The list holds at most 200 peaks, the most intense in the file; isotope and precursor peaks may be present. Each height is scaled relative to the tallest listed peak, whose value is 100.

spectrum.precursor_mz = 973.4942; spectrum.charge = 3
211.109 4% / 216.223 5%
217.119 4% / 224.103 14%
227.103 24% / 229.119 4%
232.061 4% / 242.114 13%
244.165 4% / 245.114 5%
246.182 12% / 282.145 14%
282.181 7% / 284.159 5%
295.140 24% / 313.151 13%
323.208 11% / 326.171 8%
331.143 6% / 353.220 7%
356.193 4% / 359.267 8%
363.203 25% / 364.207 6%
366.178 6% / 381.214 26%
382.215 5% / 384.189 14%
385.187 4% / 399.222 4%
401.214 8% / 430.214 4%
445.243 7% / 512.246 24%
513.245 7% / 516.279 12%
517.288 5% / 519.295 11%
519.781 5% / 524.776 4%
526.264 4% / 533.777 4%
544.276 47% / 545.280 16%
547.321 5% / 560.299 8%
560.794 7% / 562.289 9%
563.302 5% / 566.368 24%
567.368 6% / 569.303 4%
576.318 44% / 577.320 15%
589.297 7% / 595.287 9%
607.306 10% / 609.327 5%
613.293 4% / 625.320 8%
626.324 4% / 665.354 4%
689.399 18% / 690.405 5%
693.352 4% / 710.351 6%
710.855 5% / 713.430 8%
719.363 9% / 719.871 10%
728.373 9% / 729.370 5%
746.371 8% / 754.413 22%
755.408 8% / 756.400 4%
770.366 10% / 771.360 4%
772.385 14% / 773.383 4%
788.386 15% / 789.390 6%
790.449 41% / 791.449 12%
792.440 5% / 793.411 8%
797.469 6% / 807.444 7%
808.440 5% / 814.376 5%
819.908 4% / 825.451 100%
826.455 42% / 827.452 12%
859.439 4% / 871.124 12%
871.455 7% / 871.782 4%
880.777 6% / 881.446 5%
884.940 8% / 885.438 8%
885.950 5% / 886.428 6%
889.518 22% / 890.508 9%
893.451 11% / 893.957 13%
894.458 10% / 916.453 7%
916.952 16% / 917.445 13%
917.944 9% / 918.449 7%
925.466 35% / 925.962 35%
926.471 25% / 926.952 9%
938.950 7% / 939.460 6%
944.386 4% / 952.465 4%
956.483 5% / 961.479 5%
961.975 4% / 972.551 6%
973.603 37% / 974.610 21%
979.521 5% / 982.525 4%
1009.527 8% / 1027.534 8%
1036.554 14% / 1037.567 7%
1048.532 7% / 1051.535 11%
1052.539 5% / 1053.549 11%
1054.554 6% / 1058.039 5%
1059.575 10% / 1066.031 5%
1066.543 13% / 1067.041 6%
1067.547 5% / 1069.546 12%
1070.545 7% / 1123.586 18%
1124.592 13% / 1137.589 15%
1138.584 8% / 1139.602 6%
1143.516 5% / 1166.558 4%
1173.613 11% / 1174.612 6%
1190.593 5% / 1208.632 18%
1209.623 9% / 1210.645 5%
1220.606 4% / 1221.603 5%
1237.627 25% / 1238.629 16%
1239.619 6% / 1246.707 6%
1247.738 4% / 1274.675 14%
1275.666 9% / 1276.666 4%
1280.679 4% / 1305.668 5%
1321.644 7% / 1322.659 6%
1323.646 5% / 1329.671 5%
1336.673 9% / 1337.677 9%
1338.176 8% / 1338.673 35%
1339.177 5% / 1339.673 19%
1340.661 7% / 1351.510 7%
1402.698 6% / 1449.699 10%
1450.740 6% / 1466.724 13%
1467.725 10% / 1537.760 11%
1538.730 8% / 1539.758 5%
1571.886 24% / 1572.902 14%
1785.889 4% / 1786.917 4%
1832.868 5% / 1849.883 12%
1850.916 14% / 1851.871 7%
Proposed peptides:
1. [Acetyl]-TTPPSVYPLAPGSAAQTNSM[Oxidation]VTLGC[Carbamidomethyl]LVK (more likely than not, 75%)
2. another sequence or form (less likely, 25%)
Neutral mass: 2917.461 Da
Ions assigned: internal PPSVY (544.28); y5 (576.32); y7 (790.45); y12 (1338.67); y18^2+ (925.47); y18^2+ isotope (925.96); internal PPSV (381.21); y11 (1237.63); y18^2+ 2nd isotope (926.47); b2-H2O (227.10); internal PGSAAQ (512.25); y8 (889.52); y12 isotope (1339.67); y6 (689.40); y10 (1123.59); internal PPSVY isotope (545.28); y18-NH3^2+ (916.95); y11 isotope (1238.63); b7 (788.39); y5 isotope (577.32); internal PGS-H2O (224.10); internal PGSAA (384.19); y9 (1036.55); internal PPS (282.15); y12-CH4SO (1274.68); y10 isotope (1124.59); internal APGS (313.15); internal PGS (242.11); y13 (1466.72); b10 (1069.55); y18 (1849.88); y2 (246.18); y7 isotope (791.45); b10-H2O (1051.54); y4 (519.30); y14 (1537.76); y13 isotope (1467.73); b7-H2O (770.37); y13-NH3 (1449.70); b6-H2O (607.31); y26^2+ (1337.68); y10^2+ (562.29); y26^2+ isotope (1338.18); y3 (359.27); b6 (625.32); internal PLA (282.18); internal YPLA (445.24); y12-NH3 (1321.64); y18-H2O^2+ (916.45); internal PGSAAQ isotope (513.25); b10 isotope (1070.55); y12-NH3 isotope (1322.66); b7 isotope (789.39); internal LGC[Carbamidomethyl] (331.14); y9-CH4SO (972.55); y11-NH3 isotope (1221.60); b2 (245.11); internal PPSV isotope (382.22); y6 isotope (690.41); y21^2+ (1066.03); b10-H2O isotope (1052.54); internal PSV (284.16); y18-NH3 (1832.87); y19-NH3^2+ (952.47); internal GC[Carbamidomethyl]LV (430.21); a2 (217.12); b6 isotope (626.32); y11-NH3 (1220.61)

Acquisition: Sample source (organism): Mus musculus. Protein cleavage by trypsin. Instrument = Q Exactive HF; fragmentation = HCD.